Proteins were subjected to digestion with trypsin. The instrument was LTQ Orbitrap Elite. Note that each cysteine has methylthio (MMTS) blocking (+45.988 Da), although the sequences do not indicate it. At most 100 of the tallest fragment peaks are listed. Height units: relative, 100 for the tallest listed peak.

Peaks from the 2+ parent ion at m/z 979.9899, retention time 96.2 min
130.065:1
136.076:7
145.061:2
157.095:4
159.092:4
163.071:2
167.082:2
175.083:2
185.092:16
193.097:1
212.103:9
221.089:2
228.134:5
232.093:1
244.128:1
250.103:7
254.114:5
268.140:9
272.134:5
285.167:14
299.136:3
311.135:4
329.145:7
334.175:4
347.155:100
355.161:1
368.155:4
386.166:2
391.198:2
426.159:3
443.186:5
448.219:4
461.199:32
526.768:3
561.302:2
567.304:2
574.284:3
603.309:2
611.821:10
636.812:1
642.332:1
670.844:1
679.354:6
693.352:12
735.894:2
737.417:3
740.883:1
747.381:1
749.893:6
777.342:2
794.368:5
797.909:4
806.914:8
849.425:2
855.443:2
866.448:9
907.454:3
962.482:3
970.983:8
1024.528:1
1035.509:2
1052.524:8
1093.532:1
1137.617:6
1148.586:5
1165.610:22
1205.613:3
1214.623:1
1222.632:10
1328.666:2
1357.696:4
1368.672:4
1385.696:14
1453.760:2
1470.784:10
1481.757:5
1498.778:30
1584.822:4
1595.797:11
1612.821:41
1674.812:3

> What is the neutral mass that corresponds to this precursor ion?
In daltons, 1957.965, from (m/z − 1.00728) × 2.

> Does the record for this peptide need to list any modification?
No modifications to list.

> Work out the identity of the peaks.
{"163.071": "y2", "250.103": "y3", "347.155": "y4", "461.199": "y5", "574.284": "y6", "794.368": "y8", "907.454": "y9", "1093.532": "y10", "1674.812": "y16", "285.167": "b2", "567.304": "b5", "866.448": "b8", "1052.524": "b9", "526.768": "b9^2+", "1165.610": "b10", "1222.632": "b11", "611.821": "b11^2+", "1385.696": "b12", "693.352": "b12^2+", "1498.778": "b13", "749.893": "b13^2+", "1612.821": "b14", "806.914": "b14^2+", "855.443": "b15^2+", "145.061": "y2-18", "232.093": "y3-18", "329.145": "y4-18", "443.186": "y5-18", "777.342": "y8-17", "268.140": "b2-17", "849.425": "b8-17", "1035.509": "b9-17", "1148.586": "b10-17", "1205.613": "b11-17", "603.309": "b11-17^2+", "1368.672": "b12-17", "1481.757": "b13-17", "740.883": "b13-18^2+", "1595.797": "b14-17", "797.909": "b14-18^2+", "1024.528": "a9", "1137.617": "a10", "1357.696": "a12", "1470.784": "a13", "1584.822": "a14", "970.983": "precursor-18^2+", "167.082": "int PS-18", "185.092": "int PS", "212.103": "int NP", "228.134": "int IN", "299.136": "int NPS", "334.175": "int IGY", "386.166": "int NPSS", "391.198": "int YIN", "448.219": "int GYIN", "136.076": "immonium Y", "159.092": "immonium W"}

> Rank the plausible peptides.
QRPGQGLEWIGYINPSSG (99%)

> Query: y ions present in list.
y2, y3, y4, y5, y6, y8, y9, y10 and y16.

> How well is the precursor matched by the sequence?
We calculate m/z 979.9896, so the error is +0.3 ppm.

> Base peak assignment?
m/z 347.155 represents y4, namely the last 4 residues (PSSG), charge 1+.

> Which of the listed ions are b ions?
b2, b5, b8, b9, b10, b11, b12, b13, b14 and b15.